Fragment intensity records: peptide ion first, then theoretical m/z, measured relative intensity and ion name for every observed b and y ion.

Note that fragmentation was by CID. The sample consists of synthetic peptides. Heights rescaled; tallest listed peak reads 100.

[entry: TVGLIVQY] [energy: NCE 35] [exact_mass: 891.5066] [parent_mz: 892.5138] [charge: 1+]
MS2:
	(258.14,3) b3
	(310.14,11) y2
	(371.23,19) b4
	(409.21,25) y3
	(484.31,66) b5
	(522.29,16) y4
	(583.38,73) b6
	(635.38,5) y5
	(692.40,38) y6
	(711.44,100) b7

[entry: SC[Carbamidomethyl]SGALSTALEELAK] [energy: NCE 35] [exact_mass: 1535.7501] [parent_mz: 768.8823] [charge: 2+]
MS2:
	(248.07,4) b2
	(331.23,3) y3
	(335.10,2) b3
	(460.28,10) y4
	(463.16,8) b5
	(576.24,15) b6
	(589.32,15) y5
	(645.35,8) y13(2+)
	(663.28,5) b7
	(702.40,21) y6
	(725.37,3) y14(2+)
	(773.44,7) y7
	(835.36,5) b9
	(874.49,36) y8
	(948.45,5) b10
	(961.52,100) y9
	(1074.60,51) y10
	(1077.49,6) b11
	(1145.64,9) y11
	(1202.66,18) y12
	(1206.53,4) b12
	(1289.69,35) y13
	(1319.61,5) b13
	(1390.65,5) b14

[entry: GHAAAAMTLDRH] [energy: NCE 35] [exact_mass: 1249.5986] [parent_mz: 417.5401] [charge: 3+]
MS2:
	(156.08,17) y1
	(156.59,3) y2(2+)
	(169.08,1) b4(2+)
	(195.09,28) b2
	(214.11,3) y3(2+)
	(240.12,1) b6(2+)
	(266.12,8) b3
	(270.65,13) y4(2+)
	(305.64,3) b7(2+)
	(312.18,13) y2
	(321.17,30) y5(2+)
	(337.16,3) b4
	(356.17,6) b8(2+)
	(386.69,14) y6(2+)
	(408.20,14) b5
	(422.21,2) y7(2+)
	(427.20,36) y3
	(457.73,5) y8(2+)
	(470.22,2) b10(2+)
	(479.24,32) b6
	(493.25,23) y9(2+)
	(528.77,100) y10(2+)
	(540.29,34) y4
	(548.27,30) b11(2+)
	(597.30,2) y11(2+)
	(610.28,21) b7
	(641.34,32) y5
	(711.32,8) b8
	(772.38,3) y6
	(939.44,3) b10